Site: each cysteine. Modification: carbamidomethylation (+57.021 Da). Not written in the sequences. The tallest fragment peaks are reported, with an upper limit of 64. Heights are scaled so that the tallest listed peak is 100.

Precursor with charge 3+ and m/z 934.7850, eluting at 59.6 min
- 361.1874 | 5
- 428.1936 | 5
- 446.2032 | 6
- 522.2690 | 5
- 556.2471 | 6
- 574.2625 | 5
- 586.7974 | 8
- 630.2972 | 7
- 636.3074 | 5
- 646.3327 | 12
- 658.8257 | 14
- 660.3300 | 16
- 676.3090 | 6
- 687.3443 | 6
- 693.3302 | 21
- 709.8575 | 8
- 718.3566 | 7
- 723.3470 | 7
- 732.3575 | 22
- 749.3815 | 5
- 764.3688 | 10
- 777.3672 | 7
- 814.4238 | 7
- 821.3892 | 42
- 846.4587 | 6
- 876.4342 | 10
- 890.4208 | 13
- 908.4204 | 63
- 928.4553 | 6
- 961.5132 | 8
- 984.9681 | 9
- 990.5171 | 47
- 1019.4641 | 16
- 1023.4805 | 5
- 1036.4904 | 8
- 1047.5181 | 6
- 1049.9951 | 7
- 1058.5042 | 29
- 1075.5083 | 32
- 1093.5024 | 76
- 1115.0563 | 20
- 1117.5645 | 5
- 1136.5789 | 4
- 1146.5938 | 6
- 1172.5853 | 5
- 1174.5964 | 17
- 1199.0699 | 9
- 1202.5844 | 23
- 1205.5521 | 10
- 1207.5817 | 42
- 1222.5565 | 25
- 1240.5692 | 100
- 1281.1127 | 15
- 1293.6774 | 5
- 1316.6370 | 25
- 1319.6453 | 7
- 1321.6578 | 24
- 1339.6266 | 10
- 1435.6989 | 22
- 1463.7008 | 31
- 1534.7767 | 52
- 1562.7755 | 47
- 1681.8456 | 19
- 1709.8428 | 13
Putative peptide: SGPFGQIFRPDNFVFGQSGAGNNW(+3.99)AK
Est. probability: 0.85
Modified residues: oxidation to kynurenine on W24
Mass error: +0.8 ppm
Bond coverage: 19 of 25
Neutral mass: 2801.333 Da
Residues the ladder does not order: S1-P3, P10-D11, N23-K26
Marked peaks: 522.2690 = y4; 636.3074 = y5 +N; 693.3302 = y6 +G; 764.3688 = y7 +A; 821.3892 = y8 +G; 908.4204 = y9 +S; 1036.4904 = y10 +Q; 1093.5024 = y11 +G; 1240.5692 = y12 +F; 1339.6266 = y13 +V; 984.9681 = y18(2+); 1058.5042 = y19(2+) +F; 1207.5817 = y22(2+) +GQI; 1281.1127 = y23(2+) +F; 446.2032 = b5; 574.2625 = b6 +Q; 687.3443 = b7 +I; 990.5171 = b9 +FR; 1202.5844 = b11 +PD; 1316.6370 = b12 +N; 658.8257 = b12(2+); 1463.7008 = b13 +F; 732.3575 = b13(2+); 1562.7755 = b14 +V; 1709.8428 = b15 +F; 676.3090 = y6-17; 1222.5565 = y12-18; 1049.9951 = y19-17(2+); 1199.0699 = y22-17(2+); 428.1936 = b5-18; 556.2471 = b6-18; 723.3470 = b13-18(2+); 1174.5964 = a11; 1534.7767 = a14; 1681.8456 = a15; 361.1874 = int. NFV

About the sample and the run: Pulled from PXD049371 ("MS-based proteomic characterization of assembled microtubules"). The analysed material came from Bos taurus. Experimental condition: material: purified brain tubulin; treatment: none (purified tubulin). Cleaved with trypsin. These spectra were measured on Q Exactive HF.